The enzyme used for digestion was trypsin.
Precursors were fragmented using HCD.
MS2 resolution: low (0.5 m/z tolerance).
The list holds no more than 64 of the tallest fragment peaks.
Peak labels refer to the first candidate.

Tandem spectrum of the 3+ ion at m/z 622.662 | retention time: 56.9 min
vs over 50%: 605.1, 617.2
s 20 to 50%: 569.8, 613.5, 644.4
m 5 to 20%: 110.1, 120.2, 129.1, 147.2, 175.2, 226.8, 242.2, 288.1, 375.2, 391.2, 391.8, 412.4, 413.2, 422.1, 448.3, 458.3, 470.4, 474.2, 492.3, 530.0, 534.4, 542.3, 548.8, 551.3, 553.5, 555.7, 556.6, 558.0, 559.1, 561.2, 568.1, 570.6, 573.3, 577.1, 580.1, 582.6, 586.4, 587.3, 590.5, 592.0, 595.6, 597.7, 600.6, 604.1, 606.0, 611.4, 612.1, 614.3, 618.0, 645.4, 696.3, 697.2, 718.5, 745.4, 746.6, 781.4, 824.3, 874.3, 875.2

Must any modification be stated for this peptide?
No modification to report.

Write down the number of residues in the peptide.
Peptide length = 16 residues.

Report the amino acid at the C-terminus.
Arginine, written R.

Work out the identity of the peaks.
644.4 → y6
129.1 → a1
587.3 → y5
586.4 → y10^2+
824.3 → b7
120.2 → imm(F)
781.4 → y7
534.4 → b9-H2O^2+
413.2 → b3
391.2 → y7^2+ or y10^3+
474.2 → y4
448.3 → y8^2+
645.4 → y6 M+1
110.1 → imm(H)
375.2 → y3
175.2 → y1

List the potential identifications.
1. RQQPGQEFNHGLVLSR (confident, 99%)

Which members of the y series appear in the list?
y1, y3, y4, y5, y6, y7, y8 and y10.

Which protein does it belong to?
Neuralized-like protein 4 (Neurl4, Q5NCX5), residues 65 to 80.

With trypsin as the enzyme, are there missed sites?
The number of missed sites is 1: after R1.

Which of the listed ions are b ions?
b3 and b7.